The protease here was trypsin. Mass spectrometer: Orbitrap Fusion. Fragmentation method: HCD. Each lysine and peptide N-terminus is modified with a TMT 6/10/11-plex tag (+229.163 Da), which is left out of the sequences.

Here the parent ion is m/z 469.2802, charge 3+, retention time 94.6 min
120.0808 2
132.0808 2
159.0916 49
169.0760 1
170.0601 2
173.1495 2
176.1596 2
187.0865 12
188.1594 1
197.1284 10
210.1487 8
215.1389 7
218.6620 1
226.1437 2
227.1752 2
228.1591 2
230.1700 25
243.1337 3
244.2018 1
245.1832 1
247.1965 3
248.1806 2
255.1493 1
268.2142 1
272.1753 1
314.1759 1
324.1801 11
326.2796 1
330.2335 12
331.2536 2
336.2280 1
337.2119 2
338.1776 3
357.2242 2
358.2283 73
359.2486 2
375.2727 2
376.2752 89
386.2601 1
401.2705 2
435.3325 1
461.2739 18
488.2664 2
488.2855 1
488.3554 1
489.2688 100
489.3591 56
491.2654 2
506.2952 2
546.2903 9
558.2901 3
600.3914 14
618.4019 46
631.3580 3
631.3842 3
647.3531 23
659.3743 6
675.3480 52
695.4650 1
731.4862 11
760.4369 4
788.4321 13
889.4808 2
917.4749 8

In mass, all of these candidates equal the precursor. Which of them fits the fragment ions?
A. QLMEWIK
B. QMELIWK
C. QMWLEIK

C. Matched b and y ions by option: 5 for A, 3 for B and 10 for C.

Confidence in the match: 0.99
Labelled peaks:
b2	489.27
y1	376.28
b1	358.23
y2	489.36
b3	675.35
immonium W	159.09
y3	618.40
intact tag	230.17
a3	647.35
a2	461.27
y3-H2O	600.39
b4	788.43
a1	330.23
y4	731.49
b5	917.47
LE-CO internal	215.14
a4	760.44
LE internal	243.13
a5	889.48
y1-NH3	359.25
y2++	245.18